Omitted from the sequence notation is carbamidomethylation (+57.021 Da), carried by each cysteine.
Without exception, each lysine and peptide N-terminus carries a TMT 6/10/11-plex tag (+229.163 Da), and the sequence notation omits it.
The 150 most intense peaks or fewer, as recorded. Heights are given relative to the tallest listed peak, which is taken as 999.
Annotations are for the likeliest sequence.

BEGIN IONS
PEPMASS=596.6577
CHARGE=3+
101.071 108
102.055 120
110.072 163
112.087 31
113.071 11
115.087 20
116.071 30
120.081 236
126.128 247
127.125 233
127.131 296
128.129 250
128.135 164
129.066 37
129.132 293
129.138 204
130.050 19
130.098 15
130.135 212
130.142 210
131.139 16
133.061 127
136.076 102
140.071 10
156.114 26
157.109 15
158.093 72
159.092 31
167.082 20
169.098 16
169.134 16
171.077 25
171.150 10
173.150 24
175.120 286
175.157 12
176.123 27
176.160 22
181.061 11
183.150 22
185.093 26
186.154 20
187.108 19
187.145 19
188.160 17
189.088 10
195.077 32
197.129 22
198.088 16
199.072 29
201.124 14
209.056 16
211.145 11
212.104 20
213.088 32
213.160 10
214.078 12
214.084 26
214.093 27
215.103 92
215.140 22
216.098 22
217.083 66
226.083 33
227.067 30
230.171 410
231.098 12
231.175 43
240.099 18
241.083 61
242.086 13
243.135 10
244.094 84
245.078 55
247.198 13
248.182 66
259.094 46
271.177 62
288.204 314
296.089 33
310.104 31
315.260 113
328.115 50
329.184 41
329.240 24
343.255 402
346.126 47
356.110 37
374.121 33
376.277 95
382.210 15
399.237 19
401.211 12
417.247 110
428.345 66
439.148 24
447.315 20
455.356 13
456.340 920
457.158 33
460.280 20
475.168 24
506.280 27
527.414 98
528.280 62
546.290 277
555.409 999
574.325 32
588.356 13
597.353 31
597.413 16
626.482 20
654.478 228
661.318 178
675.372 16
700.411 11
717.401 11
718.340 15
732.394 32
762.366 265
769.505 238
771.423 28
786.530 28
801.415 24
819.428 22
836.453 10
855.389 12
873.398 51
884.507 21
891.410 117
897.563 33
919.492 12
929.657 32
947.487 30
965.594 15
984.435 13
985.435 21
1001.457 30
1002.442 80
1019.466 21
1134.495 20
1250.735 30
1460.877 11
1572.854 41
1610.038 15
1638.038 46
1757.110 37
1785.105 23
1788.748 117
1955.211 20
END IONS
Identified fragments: b(3) 555.409, b(2) 456.340, cleaved tag 230.171, b(1) 343.255, y(2) 288.204, reporter 127.131, reporter 129.132, y(1) 175.120, y(4) 546.290, y(6) 762.366, reporter 128.129, reporter 126.128, b(5) 769.505, reporter 127.125, b(4) 654.478, reporter 130.135, reporter 130.142, reporter 129.138, y(5) 661.318, reporter 128.135, immonium E 102.055, y(7) 891.410, a(1) 315.260, y(3) 417.247, immonium Q 101.071, a(3) 527.414, internal VD 215.103, internal DQ 244.094, y(8)-NH3 1002.442, y(1)-NH3 158.093, a(2) 428.345, internal TD 217.083, y(4)-H2O 528.280, y(2)-NH3 271.177, internal EE-H2O 241.083, internal DE 245.078, y(7)-H2O 873.398, internal ETD-H2O 328.115, internal ETD 346.126, internal EE 259.094, cleaved tag M+1 231.175, internal DEE-H2O 356.110, internal DEE 374.121, b(6) 897.563, internal ET-H2O 213.088, immonium R-NH3 112.087, internal DE-H2O 227.067, y(8)-H2O 1001.457, internal TD-H2O 199.072, y(1) M+1 176.123, internal ETDE 475.168, internal EL-CO 215.140, internal DQ-CO 216.098, y(8) 1019.466, y(9) 1134.495, a(4) 626.482, y(3)-H2O 399.237, internal VD-CO 187.108, reporter 131.139, y(1)-H2O 157.109, internal EE-H2O M+1 242.086, internal ET 231.098, internal EL 243.135, internal LV 213.160, internal TD-CO 189.088
Match: LLVVDQETDEELR - firm, 99%
Modifications: only the fixed ones; Formula: C74[13C]4H131N18[15N]O28; Precursor mass error: -0.2 ppm; Backbone bonds with an ion: 12 of 12; Protein match: Na(+)/H(+) exchange regulatory cofactor NHE-RF2 (NHERF2, Q15599); Position in protein: 85-97; Precursor neutral mass: 1786.951 Da

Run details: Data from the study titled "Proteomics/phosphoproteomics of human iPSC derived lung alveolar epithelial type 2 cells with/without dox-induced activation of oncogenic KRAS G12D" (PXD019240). Sample from Homo sapiens. Recorded for this sample: strain: iPSC line with NKX2-1 GFP and SFTPC tdTomato reporters; material: iPSC-derived alveolar epithelial type 2 cells; genotype: doxycycline-inducible KRAS G12D in AAVS1; extract: whole proteome; tmt mix: doxycycline vs vehicle. Proteolysis: trypsin. Acquired on Q Exactive HF-X. Note that fragments of known charge are reported as if singly charged.